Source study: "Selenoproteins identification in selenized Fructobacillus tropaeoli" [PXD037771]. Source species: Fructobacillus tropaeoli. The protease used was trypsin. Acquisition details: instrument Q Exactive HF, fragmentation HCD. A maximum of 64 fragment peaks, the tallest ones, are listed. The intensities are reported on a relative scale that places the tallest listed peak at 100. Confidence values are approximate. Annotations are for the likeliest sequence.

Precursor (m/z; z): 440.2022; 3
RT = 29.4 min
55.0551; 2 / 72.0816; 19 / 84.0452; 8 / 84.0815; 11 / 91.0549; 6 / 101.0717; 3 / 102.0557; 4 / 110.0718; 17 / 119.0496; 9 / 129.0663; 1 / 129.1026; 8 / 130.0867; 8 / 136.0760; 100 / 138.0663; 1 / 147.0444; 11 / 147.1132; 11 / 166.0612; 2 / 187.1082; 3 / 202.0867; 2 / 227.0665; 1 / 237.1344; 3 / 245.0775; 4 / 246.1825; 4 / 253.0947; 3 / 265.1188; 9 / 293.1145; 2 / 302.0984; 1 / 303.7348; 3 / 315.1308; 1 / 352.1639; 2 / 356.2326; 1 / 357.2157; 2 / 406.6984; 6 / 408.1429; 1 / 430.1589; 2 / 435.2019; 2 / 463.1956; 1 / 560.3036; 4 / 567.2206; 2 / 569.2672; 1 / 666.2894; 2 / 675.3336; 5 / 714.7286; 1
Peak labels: 72.0816 is imm(V), 84.0452 is imm(E-H2O), 84.0815 is imm(K-NH3), 101.0717 is imm(Q), 102.0557 is imm(E), 110.0718 is imm(H), 129.1026 is y1-H2O, 130.0867 is y1-NH3, 136.0760 is imm(Y), 147.1132 is y1, 227.0665 is ED-H2O internal, 237.1344 is VH internal, 245.0775 is ED internal, 246.1825 is y2, 253.0947 is HD internal, 265.1188 is a2, 293.1145 is b2, 302.0984 is DGE internal, 315.1308 is GEQ internal, 352.1639 is DVH internal, 356.2326 is y3-H2O, 357.2157 is y3-NH3, 406.6984 is y7²⁺, 408.1429 is b3, 430.1589 is DGEQ internal, 560.3036 is y5, 569.2672 is y10-H2O²⁺, 675.3336 is y6
ID: YEDVHDGEQVK (high, 99%)
Calculated monoisotopic mass: 1317.5837 Da; Matched intensity: 84%; Backbone bonds with an ion: 7 of 10; Organism: Fructobacillus tropaeoli; Neutral mass: 1317.585 Da; Residues whose order the peaks leave open: Y1-E2, G7-Q9